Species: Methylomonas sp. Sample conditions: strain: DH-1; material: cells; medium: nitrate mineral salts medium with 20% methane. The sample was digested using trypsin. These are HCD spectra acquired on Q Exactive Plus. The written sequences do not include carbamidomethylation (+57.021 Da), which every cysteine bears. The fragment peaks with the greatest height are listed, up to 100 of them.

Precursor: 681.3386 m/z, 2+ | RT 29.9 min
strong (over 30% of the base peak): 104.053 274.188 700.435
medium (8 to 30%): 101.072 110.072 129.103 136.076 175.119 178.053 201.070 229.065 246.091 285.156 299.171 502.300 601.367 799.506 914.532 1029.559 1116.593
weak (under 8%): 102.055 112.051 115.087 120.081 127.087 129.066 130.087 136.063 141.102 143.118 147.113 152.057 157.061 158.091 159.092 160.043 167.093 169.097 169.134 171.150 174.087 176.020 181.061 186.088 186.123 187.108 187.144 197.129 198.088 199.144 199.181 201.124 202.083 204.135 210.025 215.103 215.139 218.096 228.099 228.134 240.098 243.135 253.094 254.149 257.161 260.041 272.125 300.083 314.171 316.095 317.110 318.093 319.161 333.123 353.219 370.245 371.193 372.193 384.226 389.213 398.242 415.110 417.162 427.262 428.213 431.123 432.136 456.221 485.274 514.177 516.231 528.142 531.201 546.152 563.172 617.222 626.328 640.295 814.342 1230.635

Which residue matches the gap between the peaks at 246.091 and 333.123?
The gap is 87.032, which matches serine (S), residue mass 87.032.

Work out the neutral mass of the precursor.
1360.663 Da. Working: subtract the proton mass 1.00728 from the m/z, then multiply by 2.

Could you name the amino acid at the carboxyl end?
Arginine, written R.

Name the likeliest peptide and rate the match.
MNSDDVVVLDVR [0.95]

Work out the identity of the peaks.
104.053 imm(M); 158.091 y1-NH3; 171.150 int. VV-CO; 174.087 int. NS-CO; 175.119 y1; 187.108 int. DV-CO; 199.144 int. VV; 202.083 int. NS; 215.103 int. DV; 218.096 a2; 229.065 b2-NH3; 246.091 b2; 257.161 y2-NH3; 274.188 y2; 300.083 int. SDD-H2O; 314.171 int. DVV; 316.095 b3-NH3; 317.110 int. NSD; 318.093 int. SDD; 333.123 b3; 372.193 y3-NH3; 389.213 y3; 417.162 int. SDDV; 431.123 b4-NH3; 432.136 int. NSDD; 485.274 y4-NH3; 502.300 y4; 546.152 b5-NH3; 563.172 b5; 601.367 y5; 700.435 y6; 799.506 y7; 914.532 y8; 1029.559 y9; 1116.593 y10; 1230.635 y11

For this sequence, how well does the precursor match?
That is an error of -2.2 ppm, since the calculated m/z is 681.3401.